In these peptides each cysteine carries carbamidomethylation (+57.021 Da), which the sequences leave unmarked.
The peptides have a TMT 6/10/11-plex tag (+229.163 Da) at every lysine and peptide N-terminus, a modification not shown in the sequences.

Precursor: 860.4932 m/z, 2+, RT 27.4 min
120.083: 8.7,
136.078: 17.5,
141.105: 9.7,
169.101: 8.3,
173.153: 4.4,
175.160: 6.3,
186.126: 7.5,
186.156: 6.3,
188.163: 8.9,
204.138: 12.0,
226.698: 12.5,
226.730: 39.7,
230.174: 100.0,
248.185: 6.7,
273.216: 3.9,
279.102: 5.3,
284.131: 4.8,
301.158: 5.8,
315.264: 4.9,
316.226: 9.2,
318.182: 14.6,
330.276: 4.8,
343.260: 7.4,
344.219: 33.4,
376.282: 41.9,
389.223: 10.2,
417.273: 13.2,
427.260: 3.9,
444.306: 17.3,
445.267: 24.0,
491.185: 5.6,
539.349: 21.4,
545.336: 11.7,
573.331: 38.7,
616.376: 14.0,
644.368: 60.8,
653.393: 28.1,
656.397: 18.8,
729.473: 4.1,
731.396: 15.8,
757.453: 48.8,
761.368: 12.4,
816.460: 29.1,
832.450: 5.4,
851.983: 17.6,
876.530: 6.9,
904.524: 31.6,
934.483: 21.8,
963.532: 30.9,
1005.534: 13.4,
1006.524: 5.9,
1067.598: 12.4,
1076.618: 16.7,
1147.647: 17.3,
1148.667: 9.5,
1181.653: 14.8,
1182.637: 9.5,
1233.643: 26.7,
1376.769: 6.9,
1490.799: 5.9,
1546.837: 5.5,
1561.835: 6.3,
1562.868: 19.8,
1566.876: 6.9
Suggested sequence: NTQALFYNYK [firm, 99%]
Molecular formula: C75[13C]8H124N16[15N]2O21 | Calculated monoisotopic mass: 1718.9398 Da | Share of listed intensity explained: 63% | Backbone bonds with an ion: 9 of 9 | Precursor neutral mass: 1718.972 Da | Order not shown by the fragments: none
Assignments:
  230.17 cleaved tag
  644.37 b4
  757.45 b5
  376.28 y1
  573.33 b3
  344.22 b1
  904.52 b6
  963.53 y5
  816.46 y4
  653.39 y3
  445.27 b2
  539.35 y2
  851.98 prec-NH3^2
  136.08 Imm-Y
  1147.65 y7
  1076.62 y6
  616.38 a4
  417.27 a2
  1067.60 b7
  545.34 a3
  1148.67 y7 13C
  316.23 a1
  120.08 Imm-F
  1376.77 y9
  876.53 a6
  301.16 int TQA
  427.26 b2-H2O

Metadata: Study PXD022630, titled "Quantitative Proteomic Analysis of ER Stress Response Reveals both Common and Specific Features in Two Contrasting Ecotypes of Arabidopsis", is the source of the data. Sample species: Arabidopsis thaliana. The study compares the proteome response to endoplasmic reticulum stress, induced by tunicamycin, in seedlings of two Arabidopsis ecotypes (Col and Ler) differing in stress sensitivity, with a bzip28 bzip60 double mutant in the Col background as a further control. Untreated and treated seedlings were analysed in three biological replicates using TMT isobaric labelling, so each run holds a mix of conditions. Recorded for this sample: material: whole seedlings. Enzyme used for proteolysis: trypsin. The measurements used Q Exactive as the mass spectrometer and HCD for fragmentation.